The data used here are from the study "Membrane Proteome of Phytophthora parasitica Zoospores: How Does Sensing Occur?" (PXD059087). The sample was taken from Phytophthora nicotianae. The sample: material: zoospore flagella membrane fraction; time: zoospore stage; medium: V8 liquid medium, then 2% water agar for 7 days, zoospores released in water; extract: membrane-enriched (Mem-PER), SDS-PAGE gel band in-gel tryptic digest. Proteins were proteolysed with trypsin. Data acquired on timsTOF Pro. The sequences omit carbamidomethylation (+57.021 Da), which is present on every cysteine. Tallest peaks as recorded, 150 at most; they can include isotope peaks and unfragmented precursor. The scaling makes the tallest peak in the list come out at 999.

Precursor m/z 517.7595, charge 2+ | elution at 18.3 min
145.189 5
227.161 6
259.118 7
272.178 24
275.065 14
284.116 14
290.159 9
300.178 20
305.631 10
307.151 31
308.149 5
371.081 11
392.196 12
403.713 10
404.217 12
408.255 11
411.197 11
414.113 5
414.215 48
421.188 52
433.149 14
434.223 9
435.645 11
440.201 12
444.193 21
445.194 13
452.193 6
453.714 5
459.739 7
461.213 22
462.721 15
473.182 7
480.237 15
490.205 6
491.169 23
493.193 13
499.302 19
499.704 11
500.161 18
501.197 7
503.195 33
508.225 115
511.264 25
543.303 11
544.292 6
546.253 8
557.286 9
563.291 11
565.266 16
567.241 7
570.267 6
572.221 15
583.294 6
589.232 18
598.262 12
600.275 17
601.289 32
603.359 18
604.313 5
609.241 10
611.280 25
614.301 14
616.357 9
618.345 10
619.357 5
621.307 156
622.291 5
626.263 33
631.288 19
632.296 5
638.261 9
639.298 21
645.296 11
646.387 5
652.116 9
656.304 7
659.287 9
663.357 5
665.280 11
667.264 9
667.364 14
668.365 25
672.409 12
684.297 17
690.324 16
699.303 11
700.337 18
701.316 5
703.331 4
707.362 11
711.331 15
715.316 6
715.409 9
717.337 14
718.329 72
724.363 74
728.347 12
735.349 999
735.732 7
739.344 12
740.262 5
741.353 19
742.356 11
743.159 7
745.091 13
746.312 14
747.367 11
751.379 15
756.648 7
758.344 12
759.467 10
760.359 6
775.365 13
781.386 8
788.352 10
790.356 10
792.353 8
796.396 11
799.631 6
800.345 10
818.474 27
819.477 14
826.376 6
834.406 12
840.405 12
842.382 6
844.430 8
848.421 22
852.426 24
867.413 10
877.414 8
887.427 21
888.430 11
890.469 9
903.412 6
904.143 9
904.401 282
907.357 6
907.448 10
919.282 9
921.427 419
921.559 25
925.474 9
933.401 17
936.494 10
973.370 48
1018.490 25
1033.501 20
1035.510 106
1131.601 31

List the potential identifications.
IWNLSNCK (near certain)

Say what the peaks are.
272.178 a2, 414.215 b3, 421.188 y3, 461.213 y7 2+, 490.205 y4-H2O, 508.225 y4, 621.307 y5, 717.337 y6-H2O, 735.349 y6, 903.412 y7-H2O, 904.401 y7-NH3, 921.427 y7

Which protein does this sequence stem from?
Guanine nucleotide-binding protein subunit beta-like protein (L914_09883, W2NAI7), residues 195 to 202 (shared; other genes: 2).